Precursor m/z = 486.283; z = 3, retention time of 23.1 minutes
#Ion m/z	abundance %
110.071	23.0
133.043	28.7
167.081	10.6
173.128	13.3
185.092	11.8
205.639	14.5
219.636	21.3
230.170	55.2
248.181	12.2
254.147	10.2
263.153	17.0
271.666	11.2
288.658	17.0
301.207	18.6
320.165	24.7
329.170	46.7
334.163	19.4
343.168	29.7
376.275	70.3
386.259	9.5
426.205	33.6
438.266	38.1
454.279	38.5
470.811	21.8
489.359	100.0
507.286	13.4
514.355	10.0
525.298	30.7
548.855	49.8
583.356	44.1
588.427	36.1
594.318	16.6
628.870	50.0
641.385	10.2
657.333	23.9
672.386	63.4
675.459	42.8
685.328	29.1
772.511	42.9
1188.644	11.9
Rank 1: (tmt)-AHSC(cam)PSVLK(tmt)
Assignment confidence: near certain
Modifications: a TMT 6/10/11-plex tag on the N-terminus, carbamidomethylation on C4 and a TMT 6/10/11-plex tag on K9; Matched intensity: 60%; Backbone bonds with an ion: 8 of 8; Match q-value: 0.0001; Protein: Vitamin K-dependent protein S (PROS1, A0ABI7XN73); Residues: 704-712; Precursor neutral mass: 1455.827 Da; Stretches of unproven order: none
Peaks accounted for:
110.071: immonium H
133.043: immonium C(cam)
167.081: internal PS-H2O
185.092: internal PS
219.636: b2++
230.170: tag ion
254.147: b3-H2O++
263.153: b3++
301.207: b1
334.163: b4-H2O++
343.168: b4++
376.275: y1
426.205: b6-H2O++
438.266: b2
489.359: y2
507.286: b3-H2O
525.298: b3
588.427: y3
657.333: a4
675.459: y4
685.328: b4
772.511: y5

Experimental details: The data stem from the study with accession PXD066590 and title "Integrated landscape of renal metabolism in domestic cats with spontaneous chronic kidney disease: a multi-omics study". The sample was obtained from Felis catus. Experimental condition: material: kidney medulla. Cleaved with trypsin. Spectrometer: Orbitrap Fusion Lumos.